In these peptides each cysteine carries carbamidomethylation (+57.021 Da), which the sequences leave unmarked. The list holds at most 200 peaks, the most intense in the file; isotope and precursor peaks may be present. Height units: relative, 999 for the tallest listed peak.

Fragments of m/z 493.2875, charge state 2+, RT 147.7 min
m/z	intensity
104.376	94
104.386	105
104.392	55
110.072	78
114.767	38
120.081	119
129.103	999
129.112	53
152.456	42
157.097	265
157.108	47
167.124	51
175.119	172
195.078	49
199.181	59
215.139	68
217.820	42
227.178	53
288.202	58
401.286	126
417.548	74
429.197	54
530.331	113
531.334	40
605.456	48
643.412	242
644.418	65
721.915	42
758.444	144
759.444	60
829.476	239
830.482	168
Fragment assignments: 175.12 is y1, 288.20 is y2, 401.29 is y3, 530.33 is y4, 643.41 is y5, 758.44 is y6, 829.48 is y7, 157.10 is b2, 157.11 is y1-H2O, 129.10 is a2, 429.20 is internal-ADLE, 129.11 is imm. R, 531.33 is y4 13C, 644.42 is y5 13C, 759.44 is y6 13C, 830.48 is y7 13C
Peptide: GVADLEIIR
Estimated probability: 99%
Modifications: none
Elemental formula: C43H76N12O14
Calculated mass: 984.5604 Da
Precursor mass error: +0.1 ppm
Intensity explained: 74%
Bonds covered: 7 of 8
Protein match: Glutaredoxin (grxC, A0ABR4RI79)
Measured neutral mass: 984.560 Da

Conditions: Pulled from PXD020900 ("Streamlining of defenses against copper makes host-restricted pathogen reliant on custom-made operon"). The analysed material came from Bordetella bronchiseptica. Recorded for this sample: material: cells; medium: Stainer-Scholte medium. Enzyme used for proteolysis: trypsin. Instrument | Q Exactive.